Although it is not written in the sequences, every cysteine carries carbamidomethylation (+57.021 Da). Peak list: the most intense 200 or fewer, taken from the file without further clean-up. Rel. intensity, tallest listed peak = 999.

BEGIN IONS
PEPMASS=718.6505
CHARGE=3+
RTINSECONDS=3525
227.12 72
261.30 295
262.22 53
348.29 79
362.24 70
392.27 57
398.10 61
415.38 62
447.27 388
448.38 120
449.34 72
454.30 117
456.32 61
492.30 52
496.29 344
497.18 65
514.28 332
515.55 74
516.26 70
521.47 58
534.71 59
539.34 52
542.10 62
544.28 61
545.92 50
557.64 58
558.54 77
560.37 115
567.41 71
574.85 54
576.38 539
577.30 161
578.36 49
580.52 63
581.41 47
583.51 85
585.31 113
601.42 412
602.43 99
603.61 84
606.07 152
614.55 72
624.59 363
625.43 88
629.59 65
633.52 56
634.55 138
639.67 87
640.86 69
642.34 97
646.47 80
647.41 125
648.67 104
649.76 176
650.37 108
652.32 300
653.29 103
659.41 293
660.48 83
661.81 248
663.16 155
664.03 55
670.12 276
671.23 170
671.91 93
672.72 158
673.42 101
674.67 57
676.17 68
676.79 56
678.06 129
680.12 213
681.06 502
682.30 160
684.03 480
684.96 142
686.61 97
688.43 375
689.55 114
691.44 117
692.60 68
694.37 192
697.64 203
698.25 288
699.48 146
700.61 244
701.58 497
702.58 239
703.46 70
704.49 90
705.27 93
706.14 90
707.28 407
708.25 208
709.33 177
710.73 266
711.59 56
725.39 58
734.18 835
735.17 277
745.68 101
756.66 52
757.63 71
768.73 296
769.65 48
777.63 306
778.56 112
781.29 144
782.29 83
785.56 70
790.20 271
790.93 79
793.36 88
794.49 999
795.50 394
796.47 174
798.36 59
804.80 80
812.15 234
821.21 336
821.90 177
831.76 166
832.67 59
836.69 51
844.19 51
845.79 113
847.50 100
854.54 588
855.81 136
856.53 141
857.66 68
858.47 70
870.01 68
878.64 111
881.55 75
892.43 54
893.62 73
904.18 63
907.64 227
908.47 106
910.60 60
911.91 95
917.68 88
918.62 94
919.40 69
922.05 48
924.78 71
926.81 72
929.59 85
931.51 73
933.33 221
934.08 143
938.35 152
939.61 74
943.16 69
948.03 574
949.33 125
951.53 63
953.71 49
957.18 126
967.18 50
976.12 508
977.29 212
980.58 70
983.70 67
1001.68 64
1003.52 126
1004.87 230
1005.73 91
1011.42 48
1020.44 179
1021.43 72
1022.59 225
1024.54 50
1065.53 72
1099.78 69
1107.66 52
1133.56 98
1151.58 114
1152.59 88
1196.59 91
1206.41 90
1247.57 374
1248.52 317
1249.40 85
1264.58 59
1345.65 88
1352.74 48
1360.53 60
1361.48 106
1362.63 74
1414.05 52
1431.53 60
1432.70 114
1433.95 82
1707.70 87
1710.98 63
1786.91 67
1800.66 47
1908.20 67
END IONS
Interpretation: SPESLSSPAM(+15.99)EDLAM(+15.99)EWGGK
ID confidence: confident, 99%
Alternatives: none close
Cleavages seen: 14 of 19
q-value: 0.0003
Protein: Microtubule-associated protein 1A (Map1a, Q9QYR6)
Residues: 1310-1329
Species: Mus musculus
Precursor neutral mass: 2152.930 Da
Assignments: y7 (794.49), y13++ (734.18), b16++ (854.54), y5 (576.38), b18++ (976.12), b13++ (681.06), b6 (601.42), y7 13C (795.50), y4 (447.27), b7 (688.43), b12 (1247.57), b12++ (624.59), b5-H2O (496.29), y15++ (821.21), b5 (514.28), b12 13C (1248.52), y14++ (777.63), y3 (261.30), b15++ (790.20), y8 (907.64), y9 (1022.59), y5 13C (577.30), b9 (856.53), b10 (1003.52), y4 13C (448.38), y8++ (454.30), b7 13C (689.55), y10 (1151.58), y8 13C (908.47), b6 13C (602.43), b13-H2O++ (671.91), y10 13C (1152.59), y6++ (362.24), b8 (785.56), b9 13C (857.66), b5-H2O 13C (497.18)

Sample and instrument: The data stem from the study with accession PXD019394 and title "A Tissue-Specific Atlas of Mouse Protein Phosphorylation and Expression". Sample organism: Mus musculus. The sample: run type: fraction series; material: brain; extract: whole proteome, in-gel tryptic digest; fraction: 1. The peptides result from digestion with trypsin. Acquired on LTQ Orbitrap with CID. Fragment masses are of low resolution, good to about 0.5 m/z.